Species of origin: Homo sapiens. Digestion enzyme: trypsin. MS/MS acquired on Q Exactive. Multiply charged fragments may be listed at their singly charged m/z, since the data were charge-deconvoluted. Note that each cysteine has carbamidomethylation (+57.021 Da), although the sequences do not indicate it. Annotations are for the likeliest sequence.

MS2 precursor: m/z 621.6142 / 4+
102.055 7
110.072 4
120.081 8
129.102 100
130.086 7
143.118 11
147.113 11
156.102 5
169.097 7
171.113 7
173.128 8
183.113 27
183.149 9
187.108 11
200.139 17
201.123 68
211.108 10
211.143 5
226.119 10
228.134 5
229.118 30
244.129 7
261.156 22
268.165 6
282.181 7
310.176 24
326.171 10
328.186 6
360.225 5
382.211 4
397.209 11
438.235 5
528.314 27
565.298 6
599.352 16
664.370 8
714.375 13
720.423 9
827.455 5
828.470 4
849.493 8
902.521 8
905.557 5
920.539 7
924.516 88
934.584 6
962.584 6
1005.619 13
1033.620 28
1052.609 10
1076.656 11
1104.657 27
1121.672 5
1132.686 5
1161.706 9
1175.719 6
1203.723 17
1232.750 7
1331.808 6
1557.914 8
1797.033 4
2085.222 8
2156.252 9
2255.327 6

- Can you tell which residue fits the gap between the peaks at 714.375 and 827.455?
  Observed 113.080, residue mass 113.084, matched to leucine or isoleucine (L/I).

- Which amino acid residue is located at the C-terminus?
  Lysine (K)

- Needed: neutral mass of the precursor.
  By the relation M = (m/z − 1.00728) × 4, M is 2482.428 Da.

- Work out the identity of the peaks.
  147.113,y1 +K
261.156,y2 +N
360.225,y3 +V
528.314,y5 +PA
599.352,y6 +A
714.375,y7 +D
827.455,y8 +L
924.516,y9 +P
1052.609,y10 +K
2085.222,y21
2156.252,y22 +A
2255.327,y23 +V
229.118,b2 +EV
328.186,b3 +V
129.102,y1-H2O
130.086,y1-NH3
244.129,y2-NH3
211.108,b2-H2O
310.176,b3-H2O
438.235,b5-H2O
382.211,b8-NH3 2+
102.055,a1
201.123,a2
143.118,internal-VA-CO
169.097,internal-AP
171.113,internal-VA
183.149,internal-PL-CO
200.139,internal-AK
211.143,internal-PL
226.119,internal-GAP
228.134,internal-VAG
268.165,internal-PGL
326.171,internal-PLD
397.209,internal-PLDA
565.298,internal-PLDAPA

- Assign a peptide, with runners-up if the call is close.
  EVVAGAPRPGLLSLAKPLDAPAVNK, 99%

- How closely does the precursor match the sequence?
  Calculation gives m/z 621.6141, hence an error of +0.2 ppm.

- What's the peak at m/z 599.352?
  The m/z 599.352 peak is y6, meaning the last 6 residues (APAVNK), charge 1+.